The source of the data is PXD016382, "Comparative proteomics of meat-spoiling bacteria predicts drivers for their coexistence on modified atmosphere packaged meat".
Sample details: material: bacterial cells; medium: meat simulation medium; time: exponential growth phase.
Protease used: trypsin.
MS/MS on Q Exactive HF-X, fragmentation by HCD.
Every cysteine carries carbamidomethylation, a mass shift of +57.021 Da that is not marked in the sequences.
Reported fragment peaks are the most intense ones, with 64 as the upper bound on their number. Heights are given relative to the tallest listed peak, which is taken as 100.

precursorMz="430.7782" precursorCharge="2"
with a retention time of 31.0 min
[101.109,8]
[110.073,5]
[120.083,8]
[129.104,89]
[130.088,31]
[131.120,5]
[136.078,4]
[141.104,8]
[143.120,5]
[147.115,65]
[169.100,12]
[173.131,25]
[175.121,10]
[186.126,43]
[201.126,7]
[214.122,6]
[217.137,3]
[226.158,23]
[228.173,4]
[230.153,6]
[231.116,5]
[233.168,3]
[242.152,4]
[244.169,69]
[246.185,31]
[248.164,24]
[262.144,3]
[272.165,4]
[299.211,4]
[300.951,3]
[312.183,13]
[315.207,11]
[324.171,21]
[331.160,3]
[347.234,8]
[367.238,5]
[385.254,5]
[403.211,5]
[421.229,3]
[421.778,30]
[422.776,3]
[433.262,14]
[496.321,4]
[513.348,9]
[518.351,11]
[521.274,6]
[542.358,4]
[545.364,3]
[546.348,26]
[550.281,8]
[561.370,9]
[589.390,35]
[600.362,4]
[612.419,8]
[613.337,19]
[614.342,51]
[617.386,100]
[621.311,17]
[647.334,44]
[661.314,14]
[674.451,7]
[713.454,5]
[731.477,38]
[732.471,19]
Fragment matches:
| m/z | ion |
|---|---|
| 147.115 | y1 |
| 244.169 | y2 |
| 315.207 | y3 |
| 433.262 | b3 |
| 546.348 | b4 |
| 617.386 | b5 |
| 129.104 | y1-H2O |
| 130.088 | y1-NH3 |
| 226.158 | y2-H2O |
| 600.362 | b5-NH3 |
| 518.351 | a4 |
| 589.390 | a5 |
| 101.109 | imm. K |
| 136.078 | imm. Y |
Ranking: {"RYIIAPK": "95%"}
Modifications: none
Calculated monoisotopic mass: 859.5280 Da
Cleavages seen: 4 of 6
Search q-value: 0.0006
Source protein: Large ribosomal subunit protein uL2 (rplB, A0A1D2JV97)
Protein positions: 102-108
Precursor neutral mass: 859.542 Da
Order taken from the database: R1-I3
Another precursor seems to contribute: KGITIVTK [z=2] - b2 186.126, y2 248.164, b3 299.211, y3 347.234, b5 513.348, y5 561.370, b6 612.419, y6 674.451, y7 731.477